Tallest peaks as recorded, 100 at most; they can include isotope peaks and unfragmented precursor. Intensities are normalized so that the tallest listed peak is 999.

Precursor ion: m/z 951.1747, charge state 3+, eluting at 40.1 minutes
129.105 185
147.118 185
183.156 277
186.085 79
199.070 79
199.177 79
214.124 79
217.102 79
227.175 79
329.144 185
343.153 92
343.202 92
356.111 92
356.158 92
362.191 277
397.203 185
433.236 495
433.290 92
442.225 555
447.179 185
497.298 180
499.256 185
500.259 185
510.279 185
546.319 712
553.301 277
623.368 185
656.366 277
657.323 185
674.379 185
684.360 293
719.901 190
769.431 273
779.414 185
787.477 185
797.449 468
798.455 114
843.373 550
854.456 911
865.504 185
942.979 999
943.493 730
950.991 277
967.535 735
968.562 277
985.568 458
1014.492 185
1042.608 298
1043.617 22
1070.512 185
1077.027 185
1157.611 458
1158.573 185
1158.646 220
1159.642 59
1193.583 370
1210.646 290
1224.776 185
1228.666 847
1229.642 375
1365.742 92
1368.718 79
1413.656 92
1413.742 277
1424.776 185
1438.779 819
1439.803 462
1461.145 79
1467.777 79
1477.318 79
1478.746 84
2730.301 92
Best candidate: GGVDIIELGIPFSDPIADGPTIQIANTK (0.99)
PTMs: none
Elemental formula: C128H207N31O42
Precursor mass error: +0.3 ppm
Neutral mass: 2850.502 Da
Ions assigned: 942.979 = y_18 2+, 854.456 = b_9, 1228.666 = y_12, 1438.779 = y_14, 967.535 = b_10, 546.319 = y_5, 442.225 = b_5, 433.236 = y_4, 797.449 = b_8, 1157.611 = y_11, 985.568 = y_9, 1042.608 = y_10, 684.360 = b_7, 1210.646 = y_12-H2O, 656.366 = y_6-H2O, 1413.742 = b_14, 719.901 = y_14 2+, 787.477 = y_7, 329.144 = b_4, 657.323 = internal-PFSDPI, 674.379 = y_6, 779.414 = b_8-H2O, 798.455 = b_8 isotope, 186.085 = internal-AN, 227.175 = internal-II, 1043.617 = y_10 isotope

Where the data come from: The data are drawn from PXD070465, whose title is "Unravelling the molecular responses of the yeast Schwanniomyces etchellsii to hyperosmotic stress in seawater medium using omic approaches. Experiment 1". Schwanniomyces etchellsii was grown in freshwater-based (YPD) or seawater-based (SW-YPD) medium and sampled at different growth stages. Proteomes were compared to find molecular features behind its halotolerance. Conditions of this sample: organism: Schwanniomyces etchellsii; strain: CECT 11406; material: yeast cells. Cleaved with trypsin. The measurements were made on TripleTOF 6600+.